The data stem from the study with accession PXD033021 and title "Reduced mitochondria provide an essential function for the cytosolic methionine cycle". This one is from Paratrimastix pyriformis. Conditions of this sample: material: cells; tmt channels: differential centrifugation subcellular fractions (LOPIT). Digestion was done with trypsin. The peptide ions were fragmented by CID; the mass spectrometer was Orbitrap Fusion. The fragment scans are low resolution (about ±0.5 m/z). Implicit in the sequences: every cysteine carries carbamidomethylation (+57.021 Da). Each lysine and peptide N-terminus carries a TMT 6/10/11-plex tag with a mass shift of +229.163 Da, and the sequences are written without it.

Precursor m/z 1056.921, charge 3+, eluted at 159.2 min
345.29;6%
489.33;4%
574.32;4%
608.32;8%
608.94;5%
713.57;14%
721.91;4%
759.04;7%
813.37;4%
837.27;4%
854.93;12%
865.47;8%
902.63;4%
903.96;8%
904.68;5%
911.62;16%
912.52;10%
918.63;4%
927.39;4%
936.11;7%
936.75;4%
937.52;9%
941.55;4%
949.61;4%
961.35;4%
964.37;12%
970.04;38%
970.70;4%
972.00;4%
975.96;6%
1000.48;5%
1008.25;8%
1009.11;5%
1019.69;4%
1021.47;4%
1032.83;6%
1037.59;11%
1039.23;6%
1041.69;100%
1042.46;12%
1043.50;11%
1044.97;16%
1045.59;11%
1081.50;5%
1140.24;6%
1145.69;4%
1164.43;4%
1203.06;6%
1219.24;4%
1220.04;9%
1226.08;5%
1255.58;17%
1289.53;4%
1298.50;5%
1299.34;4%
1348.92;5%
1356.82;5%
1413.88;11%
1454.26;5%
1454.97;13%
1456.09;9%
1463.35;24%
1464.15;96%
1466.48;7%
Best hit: DLGTEIKPIPADIPLELYASQTTPQ [90%]
Intensity explained: 12%
Bond coverage: 6 of 24
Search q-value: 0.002
Neutral mass: 3167.741 Da
Peak identities: y5 at 574.32 | b9²⁺ at 713.57 | b12²⁺ at 854.93 | b13²⁺ at 911.62 | b18²⁺ at 1219.24 | b20²⁺ at 1298.50 | b23²⁺ at 1463.35